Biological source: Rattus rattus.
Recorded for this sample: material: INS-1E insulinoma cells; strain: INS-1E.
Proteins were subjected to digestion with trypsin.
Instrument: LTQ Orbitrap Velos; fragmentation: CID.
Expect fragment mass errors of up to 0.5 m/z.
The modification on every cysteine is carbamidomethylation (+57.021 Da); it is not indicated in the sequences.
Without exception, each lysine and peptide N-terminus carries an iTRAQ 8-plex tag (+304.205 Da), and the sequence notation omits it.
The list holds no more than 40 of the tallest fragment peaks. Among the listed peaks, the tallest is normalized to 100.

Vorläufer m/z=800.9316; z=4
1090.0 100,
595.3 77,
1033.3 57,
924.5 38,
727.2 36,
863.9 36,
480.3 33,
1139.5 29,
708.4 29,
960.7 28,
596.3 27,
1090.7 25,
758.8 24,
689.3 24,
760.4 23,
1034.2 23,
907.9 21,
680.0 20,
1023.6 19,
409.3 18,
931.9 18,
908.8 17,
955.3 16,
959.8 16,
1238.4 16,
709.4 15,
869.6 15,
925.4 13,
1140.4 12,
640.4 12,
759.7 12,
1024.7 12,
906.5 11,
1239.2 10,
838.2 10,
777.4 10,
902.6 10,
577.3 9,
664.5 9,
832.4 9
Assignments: y3 +SFR (409.3); y4 +A (480.3); y5 +D (595.3); y6 +L (708.4); y8 +ES (924.5); y9 +V (1023.6); b3 +FLV (664.5); b8(2+) (758.8); b12(2+) (959.8); b13(2+) +F (1033.3); b14(2+) +I (1090.0); b15(2+) +V (1139.5); y5-H2O (577.3); y7-H2O (777.4); y8-H2O (906.5); b17-H2O(2+) (1238.4); y5 iso1 (596.3); y6 iso1 (709.4); y8 iso1 (925.4); y9 iso1 (1024.7)
Plausible peptides:
1) FLVGFTNKGTEDFIVESLDASFR - 0.90
Modified residues: only the fixed ones
Calculated monoisotopic mass: 3199.7015 Da
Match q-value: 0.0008
Source protein: Translocon-associated protein subunit alpha (Ssr1, Q7TPJ0)
Position in protein: 104-126
Precursor neutral mass: 3199.697 Da
Stretches of unproven order: F1-V3, G4-K8, G9-D12, E16-S17, S21-R23